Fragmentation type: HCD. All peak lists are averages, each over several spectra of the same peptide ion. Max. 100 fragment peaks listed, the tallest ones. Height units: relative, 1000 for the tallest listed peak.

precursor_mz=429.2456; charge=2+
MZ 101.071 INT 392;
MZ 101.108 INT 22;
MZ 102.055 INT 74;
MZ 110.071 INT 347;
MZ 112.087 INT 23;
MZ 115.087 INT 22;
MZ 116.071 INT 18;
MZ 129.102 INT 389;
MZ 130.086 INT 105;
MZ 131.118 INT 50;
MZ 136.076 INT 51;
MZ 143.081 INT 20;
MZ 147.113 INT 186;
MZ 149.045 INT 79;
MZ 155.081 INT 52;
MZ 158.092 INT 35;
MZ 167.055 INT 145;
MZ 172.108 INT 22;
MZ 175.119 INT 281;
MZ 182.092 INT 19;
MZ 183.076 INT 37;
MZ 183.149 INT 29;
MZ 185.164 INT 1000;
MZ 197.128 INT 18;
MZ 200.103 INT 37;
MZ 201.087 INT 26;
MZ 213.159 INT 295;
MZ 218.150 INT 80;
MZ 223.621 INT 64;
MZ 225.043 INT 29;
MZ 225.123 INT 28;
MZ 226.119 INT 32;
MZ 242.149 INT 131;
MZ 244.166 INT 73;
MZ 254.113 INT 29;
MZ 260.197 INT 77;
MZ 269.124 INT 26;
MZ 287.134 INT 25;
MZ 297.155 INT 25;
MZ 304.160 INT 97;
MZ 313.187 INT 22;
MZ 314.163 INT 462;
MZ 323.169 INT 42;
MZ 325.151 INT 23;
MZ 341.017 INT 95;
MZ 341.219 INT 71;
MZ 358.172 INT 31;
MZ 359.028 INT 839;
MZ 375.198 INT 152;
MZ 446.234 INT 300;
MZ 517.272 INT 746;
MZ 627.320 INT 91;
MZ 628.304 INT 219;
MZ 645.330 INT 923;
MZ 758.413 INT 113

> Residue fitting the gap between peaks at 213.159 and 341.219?
The match is glutamine (Q): gap 128.060, residue mass 128.059.

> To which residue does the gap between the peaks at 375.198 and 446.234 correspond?
The spacing of 71.036 matches alanine (A), whose residue mass is 71.037.

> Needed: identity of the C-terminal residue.
Arginine [R].

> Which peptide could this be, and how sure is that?
VLQAAAER, probability 99%

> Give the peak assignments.
* 175.119 = y1
* 304.160 = y2
* 375.198 = y3
* 446.234 = y4
* 223.621 = y4(2+)
* 517.272 = y5
* 645.330 = y6
* 323.169 = y6(2+)
* 758.413 = y7
* 213.159 = b2
* 341.219 = b3
* 158.092 = y1-17
* 287.134 = y2-17
* 358.172 = y3-17
* 627.320 = y6-18
* 628.304 = y6-17
* 314.163 = y6-18(2+)
* 185.164 = a2
* 115.087 = internal AA-28
* 143.081 = internal AA
* 172.108 = internal QA-28
* 183.076 = internal AE-18
* 200.103 = internal QA
* 201.087 = internal AE
* 242.149 = internal LQ
* 313.187 = internal LQA
* 101.071 = imm(Q)
* 102.055 = imm(E)
* 112.087 = imm(R-17)

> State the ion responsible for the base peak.
m/z: 185.164 | Ion: a2 | Description: the first 2 residues (VL), charge 1+, minus CO

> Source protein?
D-malate dehydrogenase [decarboxylating] (dmlA, P76251), residues 26 to 33.

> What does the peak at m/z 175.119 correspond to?
The signal at m/z 175.119 corresponds to y1, namely the last residue (R), charge 1+.

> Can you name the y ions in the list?
y1, y2, y3, y4, y5, y6 and y7.